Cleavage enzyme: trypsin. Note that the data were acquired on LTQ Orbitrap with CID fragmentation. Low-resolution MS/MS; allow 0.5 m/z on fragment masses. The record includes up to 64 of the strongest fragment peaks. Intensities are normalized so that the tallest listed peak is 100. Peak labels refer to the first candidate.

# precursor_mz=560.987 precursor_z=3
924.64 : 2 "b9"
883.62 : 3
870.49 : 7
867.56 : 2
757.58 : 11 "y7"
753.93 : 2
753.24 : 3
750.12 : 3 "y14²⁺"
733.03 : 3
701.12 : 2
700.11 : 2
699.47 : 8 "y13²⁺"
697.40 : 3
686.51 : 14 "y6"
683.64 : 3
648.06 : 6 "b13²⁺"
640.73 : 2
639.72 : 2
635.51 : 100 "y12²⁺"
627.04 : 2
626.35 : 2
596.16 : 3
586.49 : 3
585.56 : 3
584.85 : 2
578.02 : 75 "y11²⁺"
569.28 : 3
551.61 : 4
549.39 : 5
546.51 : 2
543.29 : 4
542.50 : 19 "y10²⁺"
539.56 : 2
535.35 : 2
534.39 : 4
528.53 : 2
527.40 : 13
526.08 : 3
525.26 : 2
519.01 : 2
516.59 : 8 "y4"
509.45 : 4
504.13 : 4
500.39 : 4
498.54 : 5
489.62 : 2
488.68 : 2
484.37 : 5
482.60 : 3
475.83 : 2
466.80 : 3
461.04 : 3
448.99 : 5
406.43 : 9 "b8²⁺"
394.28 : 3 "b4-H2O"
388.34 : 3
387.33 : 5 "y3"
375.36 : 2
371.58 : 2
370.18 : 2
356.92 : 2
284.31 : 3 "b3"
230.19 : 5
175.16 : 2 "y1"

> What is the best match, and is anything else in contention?
[-17.0265]-QATKDAGRIAGLEVLR
Estimated confidence: secure

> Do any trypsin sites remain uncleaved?
After K4 and R8; 2 in total.

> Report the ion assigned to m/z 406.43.
The peak at m/z 406.43 belongs to b8²⁺, i.e. the first 8 residues (QATKDAGR), charge 2+.

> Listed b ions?
b3, b8, b9 and b13.